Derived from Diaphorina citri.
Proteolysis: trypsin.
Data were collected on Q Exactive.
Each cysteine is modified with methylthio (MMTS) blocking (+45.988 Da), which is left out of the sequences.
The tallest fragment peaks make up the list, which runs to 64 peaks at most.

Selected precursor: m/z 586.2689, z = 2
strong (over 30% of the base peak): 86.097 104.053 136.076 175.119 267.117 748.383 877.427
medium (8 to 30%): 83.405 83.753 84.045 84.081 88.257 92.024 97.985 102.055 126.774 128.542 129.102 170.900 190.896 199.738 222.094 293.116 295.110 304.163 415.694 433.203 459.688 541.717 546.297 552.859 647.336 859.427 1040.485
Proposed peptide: MYETTLEER, 99%
Molecular formula: C49H78N12O19S | Calculated monoisotopic mass: 1170.5227 Da | Mass error: +0.5 ppm | Intensity explained: 69% | Cleavages seen: 8 of 8 | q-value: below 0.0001
Assignments:
mz,ion
267.117,a2
877.427,y7
175.119,y1
748.383,y6
136.076,imm(Y)
104.053,imm(M)
86.097,imm(L/I)
295.110,b2
102.055,imm(E)
647.336,y5
304.163,y2
84.045,imm(E-H2O)
1040.485,y8
546.297,y4
433.203,y3
293.116,int YE
859.427,y7-H2O